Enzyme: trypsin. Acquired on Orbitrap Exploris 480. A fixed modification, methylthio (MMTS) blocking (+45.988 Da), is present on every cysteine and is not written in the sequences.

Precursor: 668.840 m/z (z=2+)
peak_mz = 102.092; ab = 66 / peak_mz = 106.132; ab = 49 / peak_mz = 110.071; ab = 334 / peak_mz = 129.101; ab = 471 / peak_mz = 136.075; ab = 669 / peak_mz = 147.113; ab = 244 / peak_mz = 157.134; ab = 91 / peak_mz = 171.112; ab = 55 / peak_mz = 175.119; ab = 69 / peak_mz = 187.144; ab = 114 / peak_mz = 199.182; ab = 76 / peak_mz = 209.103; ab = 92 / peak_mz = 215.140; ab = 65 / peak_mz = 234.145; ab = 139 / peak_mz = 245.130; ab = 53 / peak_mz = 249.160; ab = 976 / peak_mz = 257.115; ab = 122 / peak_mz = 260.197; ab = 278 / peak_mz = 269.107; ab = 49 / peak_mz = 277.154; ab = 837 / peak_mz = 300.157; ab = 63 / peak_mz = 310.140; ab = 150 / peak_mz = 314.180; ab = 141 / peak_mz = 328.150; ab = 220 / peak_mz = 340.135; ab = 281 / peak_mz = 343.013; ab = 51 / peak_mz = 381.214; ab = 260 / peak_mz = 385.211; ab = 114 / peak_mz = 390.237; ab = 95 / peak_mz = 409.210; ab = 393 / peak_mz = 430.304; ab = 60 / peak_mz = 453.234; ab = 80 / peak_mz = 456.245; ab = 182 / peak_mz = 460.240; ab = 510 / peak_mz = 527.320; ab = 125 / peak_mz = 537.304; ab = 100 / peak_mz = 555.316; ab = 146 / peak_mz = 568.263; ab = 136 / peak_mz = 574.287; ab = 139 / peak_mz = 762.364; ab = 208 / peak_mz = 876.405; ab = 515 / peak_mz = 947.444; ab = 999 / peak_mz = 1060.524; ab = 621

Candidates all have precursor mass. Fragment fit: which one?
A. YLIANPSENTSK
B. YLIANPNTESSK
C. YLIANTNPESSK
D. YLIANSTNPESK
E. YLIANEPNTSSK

D
b and y ions matched to peaks: 8 for A, 8 for B, 8 for C, 10 for D and 8 for E.

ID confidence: 99%
Labelled peaks: y1 at 147.113 | y2 at 234.145 | y4 at 460.240 | y5 at 574.287 | y7 at 762.364 | y8 at 876.405 | y9 at 947.444 | y10 at 1060.524 | b2 at 277.154 | b3 at 390.237 | y1-H2O at 129.101 | a2 at 249.160 | immonium Y at 136.075